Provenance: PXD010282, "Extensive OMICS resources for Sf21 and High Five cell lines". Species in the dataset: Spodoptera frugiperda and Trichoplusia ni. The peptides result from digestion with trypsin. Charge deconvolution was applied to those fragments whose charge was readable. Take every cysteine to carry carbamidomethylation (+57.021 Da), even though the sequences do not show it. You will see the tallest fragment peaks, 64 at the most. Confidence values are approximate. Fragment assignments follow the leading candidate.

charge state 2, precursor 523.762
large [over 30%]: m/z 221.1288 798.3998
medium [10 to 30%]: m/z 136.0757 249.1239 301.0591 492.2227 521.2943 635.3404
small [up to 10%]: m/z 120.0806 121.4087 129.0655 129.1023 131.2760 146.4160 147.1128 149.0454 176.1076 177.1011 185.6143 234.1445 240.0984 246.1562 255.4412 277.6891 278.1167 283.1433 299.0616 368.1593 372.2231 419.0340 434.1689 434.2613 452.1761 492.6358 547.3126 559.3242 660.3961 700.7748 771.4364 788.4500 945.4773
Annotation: y1 +K at 147.11, y2 +S at 234.14, y4 +SI at 434.26, y5 +S at 521.29, y6 +N at 635.34, y7 +Y at 798.40, y8 +F at 945.48, b2 +TF at 249.12, y1-H2O at 129.10, a2 at 221.13, internal YNSS at 452.18, imm. F at 120.08, imm. Y at 136.08
Match: TFYNSSISK
Match confidence: high, 99%
Molecular formula: C47H71N11O16
Theoretical neutral mass: 1045.5080 Da
Matched intensity: 71%
Cleavages seen: 7 of 8
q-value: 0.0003
From protein: Protein shuttle craft (LOC113492111, A0A7E5VAD5)
Position in protein: 363-371
Neutral mass: 1045.509 Da
Residues whose order the peaks leave open: S6-I7